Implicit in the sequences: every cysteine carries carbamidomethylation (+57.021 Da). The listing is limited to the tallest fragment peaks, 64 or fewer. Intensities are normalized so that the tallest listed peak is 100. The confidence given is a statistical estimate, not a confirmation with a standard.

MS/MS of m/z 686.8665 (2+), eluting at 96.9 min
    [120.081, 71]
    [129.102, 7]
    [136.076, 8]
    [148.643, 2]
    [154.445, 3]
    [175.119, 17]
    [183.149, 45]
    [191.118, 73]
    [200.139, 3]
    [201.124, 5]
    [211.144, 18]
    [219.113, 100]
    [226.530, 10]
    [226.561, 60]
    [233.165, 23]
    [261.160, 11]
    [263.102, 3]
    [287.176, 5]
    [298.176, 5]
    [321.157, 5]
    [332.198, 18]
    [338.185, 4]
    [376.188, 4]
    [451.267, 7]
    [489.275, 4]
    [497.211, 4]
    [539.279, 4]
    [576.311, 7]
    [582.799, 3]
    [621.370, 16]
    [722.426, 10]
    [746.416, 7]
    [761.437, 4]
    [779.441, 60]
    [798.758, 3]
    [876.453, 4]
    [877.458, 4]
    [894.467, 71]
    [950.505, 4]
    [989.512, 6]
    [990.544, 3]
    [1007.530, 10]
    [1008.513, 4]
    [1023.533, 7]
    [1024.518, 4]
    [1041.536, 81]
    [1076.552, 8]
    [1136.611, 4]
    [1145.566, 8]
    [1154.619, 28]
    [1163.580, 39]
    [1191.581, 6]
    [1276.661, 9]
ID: AFLFDGTGLLYR - confident
Formula: C66H97N15O17 | Monoisotopic mass: 1371.7187 Da | Precursor error: -0.2 ppm | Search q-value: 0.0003 | Protein's organism: Fervidobacterium changbaicum | Measured neutral mass: 1371.718 Da | Residues whose order the peaks leave open: A1-F2, G8-L9
Fragment matches: 175.119 y(1); 338.185 y(2); 451.267 y(3); 621.370 y(5); 722.426 y(6); 779.441 y(7); 894.467 y(8); 1041.536 y(9); 1154.619 y(10); 219.113 b(2); 332.198 b(3); 321.157 y(2)-NH3; 761.437 y(7)-H2O; 876.453 y(8)-H2O; 1023.533 y(9)-H2O; 1024.518 y(9)-NH3; 1136.611 y(10)-H2O; 191.118 a(2); 233.165 int(FL-CO); 261.160 int(FL); 263.102 int(FD); 376.188 int(LFD); 120.081 imm. F; 136.076 imm. Y; 877.458 y(8)-H2O+i

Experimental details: The specimen is from Fervidobacterium changbaicum. Sample details: strain: CBS-1; genome: CP026721. Protein digestion was performed with trypsin. MS used: Orbitrap Exploris 480.